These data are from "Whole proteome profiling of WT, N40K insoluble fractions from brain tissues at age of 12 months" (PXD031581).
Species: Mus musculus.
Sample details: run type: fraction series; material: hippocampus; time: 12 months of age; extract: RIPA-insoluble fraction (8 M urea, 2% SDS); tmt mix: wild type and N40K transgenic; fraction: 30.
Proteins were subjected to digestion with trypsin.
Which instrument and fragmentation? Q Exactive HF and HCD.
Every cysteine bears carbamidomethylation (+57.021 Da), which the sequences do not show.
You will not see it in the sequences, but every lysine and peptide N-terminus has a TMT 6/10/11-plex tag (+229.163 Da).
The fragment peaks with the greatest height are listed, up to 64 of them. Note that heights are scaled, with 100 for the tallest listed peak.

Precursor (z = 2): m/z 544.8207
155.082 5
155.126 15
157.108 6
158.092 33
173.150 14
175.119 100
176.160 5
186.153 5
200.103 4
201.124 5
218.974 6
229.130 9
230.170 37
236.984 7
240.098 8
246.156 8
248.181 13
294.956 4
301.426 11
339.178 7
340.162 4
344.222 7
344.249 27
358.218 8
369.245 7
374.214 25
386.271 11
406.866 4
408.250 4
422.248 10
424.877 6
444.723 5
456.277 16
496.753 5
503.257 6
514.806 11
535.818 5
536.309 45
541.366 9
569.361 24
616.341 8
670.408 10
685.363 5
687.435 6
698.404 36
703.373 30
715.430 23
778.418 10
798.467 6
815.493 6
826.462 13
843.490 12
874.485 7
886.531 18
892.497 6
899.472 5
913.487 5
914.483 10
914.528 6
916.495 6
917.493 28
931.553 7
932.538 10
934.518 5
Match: RSLEQAR, 99%
Monoisotopic mass: 1087.6301 Da | Share of listed intensity explained: 63% | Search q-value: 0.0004 | From protein: Citron Rho-interacting kinase (Cit, P49025) | Neutral mass: 1087.627 Da | Stretches of unproven order: none
Labelled peaks:
155.082 5 unassigned
155.126 15 unassigned
157.108 6 y1-H2O
158.092 33 y1-NH3
173.150 14 unassigned
175.119 100 y1
176.160 5 unassigned
186.153 5 unassigned
200.103 4 QA internal
201.124 5 SL internal
218.974 6 unassigned
229.130 9 y2-NH3
230.170 37 cleaved tag
236.984 7 unassigned
240.098 8 unassigned
246.156 8 y2
248.181 13 unassigned
294.956 4 unassigned
301.426 11 unassigned
339.178 7 unassigned
340.162 4 unassigned
344.222 7 unassigned
344.249 27 unassigned
358.218 8 b4(2+)
369.245 7 unassigned
374.214 25 y3
386.271 11 b1
406.866 4 unassigned
408.250 4 unassigned
422.248 10 b5(2+)
424.877 6 unassigned
444.723 5 unassigned
456.277 16 b2-NH3
496.753 5 unassigned
503.257 6 y4
514.806 11 unassigned
535.818 5 prec-H2O(2+)
536.309 45 prec-NH3(2+)
541.366 9 unassigned
569.361 24 b3-NH3
616.341 8 y5
670.408 10 unassigned
685.363 5 y6-H2O
687.435 6 a4
698.404 36 b4-NH3
703.373 30 y6
715.430 23 b4
778.418 10 unassigned
798.467 6 unassigned
815.493 6 a5
826.462 13 b5-NH3
843.490 12 b5
874.485 7 unassigned
886.531 18 a6
892.497 6 unassigned
899.472 5 unassigned
913.487 5 unassigned
914.483 10 unassigned
914.528 6 b6
916.495 6 unassigned
917.493 28 unassigned
931.553 7 unassigned
932.538 10 unassigned
934.518 5 unassigned